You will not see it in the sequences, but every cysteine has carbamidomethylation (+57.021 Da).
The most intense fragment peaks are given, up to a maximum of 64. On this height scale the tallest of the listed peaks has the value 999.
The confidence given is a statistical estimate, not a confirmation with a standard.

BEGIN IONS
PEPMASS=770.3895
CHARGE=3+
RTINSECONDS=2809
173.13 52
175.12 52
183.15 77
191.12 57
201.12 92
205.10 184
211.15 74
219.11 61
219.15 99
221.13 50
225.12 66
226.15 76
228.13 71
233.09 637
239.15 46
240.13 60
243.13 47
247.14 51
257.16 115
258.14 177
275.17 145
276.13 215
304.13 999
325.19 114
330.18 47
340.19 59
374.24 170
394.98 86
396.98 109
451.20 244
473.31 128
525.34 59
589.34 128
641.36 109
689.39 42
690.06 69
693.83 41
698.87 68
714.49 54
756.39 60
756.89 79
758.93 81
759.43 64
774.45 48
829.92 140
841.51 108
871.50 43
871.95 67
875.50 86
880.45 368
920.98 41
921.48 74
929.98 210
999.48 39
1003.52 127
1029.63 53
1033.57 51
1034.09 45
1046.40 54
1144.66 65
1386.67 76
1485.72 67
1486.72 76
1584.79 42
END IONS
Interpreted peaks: y2 +QK 275.17 | y3 +V 374.24 | y4 +V 473.31 | y6 +KI 714.49 | y9 +TVD 1029.63 | y10 +D 1144.66 | y11²⁺ +H 641.36 | y12²⁺ +D 698.87 | y13²⁺ +D 756.39 | y14²⁺ +F 829.92 | y15²⁺ +T 880.45 | y16²⁺ +V 929.98 | y17²⁺ +F 1003.52 | b2 +[+27.9949]-GF 233.09 | b3 +A 304.13 | b4 +F 451.20 | y2-H2O 257.16 | y2-NH3 258.14 | y16-H2O²⁺ 920.98 | a2 205.10 | a3 276.13 | internal VT-CO 173.13 | internal FA-CO 191.12 | internal VT 201.12 | internal FA 219.11 | internal FV-CO 219.15 | internal VQ 228.13 | internal FV 247.14 | y13²⁺ iso1 756.89 | y16-H2O²⁺ iso1 921.48
First choice: [+27.9949]-GFAFVTFDDHDTVDKIVVQK, strong, 85%
Modifications: formylation on the N-terminus
Molecular formula: C106H157N25O33
Monoisotopic mass: 2308.1376 Da
Error: +3.9 ppm
Matched intensity: 69%
Cleavages seen: 14 of 19
Measured neutral mass: 2308.147 Da
Residues whose order the peaks leave open: G1-F2, T12-D14, K15-I16, Q19-K20

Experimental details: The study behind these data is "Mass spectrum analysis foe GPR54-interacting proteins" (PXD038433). This one is from Mus musculus. The study asks how the GPCR Gpr54, activated by kisspeptin-10 (Kp-10), controls Src kinase activity in osteoclasts. Gpr54 was immunoprecipitated from RAW264.7 macrophage lysates with or without 20 minutes of Kp-10 treatment, and co-precipitated proteins, especially phosphatases, were identified by label-free mass spectrometry. Sample details: strain: RAW264.7; material: macrophage cell line whole-cell lysate; time: 20 minutes; extract: anti-Gpr54 immunoprecipitation, on-bead tryptic digest. Digest: trypsin. The spectra come from Q Exactive, and fragmentation was by HCD.